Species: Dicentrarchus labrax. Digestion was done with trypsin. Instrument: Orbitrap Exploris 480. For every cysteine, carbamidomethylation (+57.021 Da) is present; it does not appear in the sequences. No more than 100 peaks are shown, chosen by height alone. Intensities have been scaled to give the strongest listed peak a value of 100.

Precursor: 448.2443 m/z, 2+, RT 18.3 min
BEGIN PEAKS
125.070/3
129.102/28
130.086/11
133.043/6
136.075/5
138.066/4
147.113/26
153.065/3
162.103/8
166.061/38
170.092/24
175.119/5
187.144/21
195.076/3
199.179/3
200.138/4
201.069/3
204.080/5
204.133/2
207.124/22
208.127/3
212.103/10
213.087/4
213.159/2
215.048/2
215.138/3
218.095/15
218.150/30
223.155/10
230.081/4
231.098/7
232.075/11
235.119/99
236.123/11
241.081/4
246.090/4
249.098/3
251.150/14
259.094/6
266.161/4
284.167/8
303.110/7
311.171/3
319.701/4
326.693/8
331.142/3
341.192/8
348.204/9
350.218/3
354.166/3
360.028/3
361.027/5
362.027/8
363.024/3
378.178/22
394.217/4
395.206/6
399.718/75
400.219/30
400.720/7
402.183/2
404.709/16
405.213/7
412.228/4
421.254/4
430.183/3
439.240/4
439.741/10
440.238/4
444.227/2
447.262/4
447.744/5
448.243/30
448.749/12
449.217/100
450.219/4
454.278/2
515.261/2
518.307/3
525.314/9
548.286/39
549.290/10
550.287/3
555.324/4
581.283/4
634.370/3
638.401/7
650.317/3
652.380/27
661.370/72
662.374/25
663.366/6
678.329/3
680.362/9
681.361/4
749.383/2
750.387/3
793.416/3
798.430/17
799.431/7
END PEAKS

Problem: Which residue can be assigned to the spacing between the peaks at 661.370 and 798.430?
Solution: The step is 137.060; histidine (H) has residue mass 137.059 and matches it.

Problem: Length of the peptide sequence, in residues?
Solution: Its length is 8 residues.

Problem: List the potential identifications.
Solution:
1) PHLVACAK - very high, 98%

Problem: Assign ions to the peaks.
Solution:
- 129.10: y1-H2O
- 130.09: y1-NH3
- 133.04: imm C(cam)
- 147.11: y1
- 200.14: y2-H2O
- 204.08: internal-AC-CO
- 207.12: a2
- 208.13: a2 13C
- 213.16: internal-LV
- 218.15: y2
- 223.16: internal-HL-CO
- 232.08: internal-AC
- 235.12: b2
- 236.12: b2 13C
- 251.15: internal-HL
- 303.11: internal-ACA
- 331.14: internal-VAC
- 348.20: b3
- 350.22: internal-HLV
- 378.18: y3
- 399.72: y7++
- 400.22: y7++ 13C
- 400.72: y7++ 13C2
- 402.18: internal-VACA
- 421.25: internal-HLVA
- 439.24: precursor-H2O++
- 444.23: internal-LVAC
- 448.24: precursor++
- 448.75: precursor++ 13C
- 518.31: b5
- 548.29: y5
- 549.29: y5 13C
- 661.37: y6
- 662.37: y6 13C
- 749.38: b7
- 798.43: y7
- 799.43: y7 13C

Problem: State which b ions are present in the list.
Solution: b2, b3, b5 and b7.

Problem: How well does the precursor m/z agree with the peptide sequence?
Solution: Calculated m/z 448.2446 implies an error of -0.6 ppm.

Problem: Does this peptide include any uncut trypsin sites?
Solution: The peptide contains none.

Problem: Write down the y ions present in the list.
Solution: y1, y2, y3, y5, y6 and y7.